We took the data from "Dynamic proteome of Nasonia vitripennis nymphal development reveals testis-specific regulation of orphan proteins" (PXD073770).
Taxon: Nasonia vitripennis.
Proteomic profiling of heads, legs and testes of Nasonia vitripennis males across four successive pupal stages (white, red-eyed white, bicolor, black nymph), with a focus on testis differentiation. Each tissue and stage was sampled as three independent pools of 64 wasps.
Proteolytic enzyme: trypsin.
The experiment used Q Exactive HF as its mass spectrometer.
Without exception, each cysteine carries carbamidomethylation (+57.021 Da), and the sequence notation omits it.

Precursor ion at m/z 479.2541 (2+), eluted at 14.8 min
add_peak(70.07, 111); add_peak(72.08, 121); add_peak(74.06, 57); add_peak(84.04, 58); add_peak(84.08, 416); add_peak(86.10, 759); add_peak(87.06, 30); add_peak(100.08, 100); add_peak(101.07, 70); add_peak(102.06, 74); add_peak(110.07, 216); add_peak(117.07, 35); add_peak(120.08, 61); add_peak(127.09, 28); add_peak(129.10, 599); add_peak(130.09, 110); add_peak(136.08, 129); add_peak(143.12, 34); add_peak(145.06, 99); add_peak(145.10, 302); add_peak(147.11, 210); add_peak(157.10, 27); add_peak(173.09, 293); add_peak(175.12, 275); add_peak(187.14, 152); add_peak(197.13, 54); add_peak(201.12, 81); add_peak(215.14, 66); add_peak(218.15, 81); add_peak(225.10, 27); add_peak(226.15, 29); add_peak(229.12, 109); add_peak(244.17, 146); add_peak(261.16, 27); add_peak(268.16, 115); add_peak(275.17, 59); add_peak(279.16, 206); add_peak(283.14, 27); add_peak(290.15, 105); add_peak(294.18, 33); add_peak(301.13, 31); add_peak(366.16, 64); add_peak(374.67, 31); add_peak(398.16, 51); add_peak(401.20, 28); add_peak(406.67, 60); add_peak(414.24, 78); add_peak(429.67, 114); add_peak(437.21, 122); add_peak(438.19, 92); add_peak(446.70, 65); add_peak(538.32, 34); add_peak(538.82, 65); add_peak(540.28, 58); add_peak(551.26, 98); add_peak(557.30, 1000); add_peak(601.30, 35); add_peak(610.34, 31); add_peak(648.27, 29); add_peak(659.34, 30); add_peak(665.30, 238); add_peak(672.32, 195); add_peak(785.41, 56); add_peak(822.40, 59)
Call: ATIDPGQQK [99%]
Elemental formula: C40H68N12O15
Mass error: +1.0 ppm
Cleavages seen: 5 of 8
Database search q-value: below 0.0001
Measured neutral mass: 956.494 Da
Assigned peaks:
| m/z | ion |
|---|---|
| 70.07 | immonium P |
| 74.06 | immonium T |
| 84.04 | immonium Q-NH3 |
| 84.08 | immonium K-NH3 |
| 86.10 | immonium L/I |
| 101.07 | immonium Q |
| 129.10 | y1-H2O+ |
| 130.09 | y1-NH3+ |
| 145.10 | a2+ |
| 147.11 | y1+ |
| 173.09 | b2+ |
| 187.14 | internal TI-CO |
| 197.13 | internal TI-H2O |
| 201.12 | internal ID-CO |
| 215.14 | internal TI |
| 229.12 | internal ID |
| 268.16 | b3-H2O+ |
| 275.17 | y2+ |
| 279.16 | y5++ |
| 283.14 | internal PGQ |
| 401.20 | b4+ |
| 540.28 | y5-NH3+ |
| 557.30 | y5+ |
| 672.32 | y6+ |
| 785.41 | y7+ |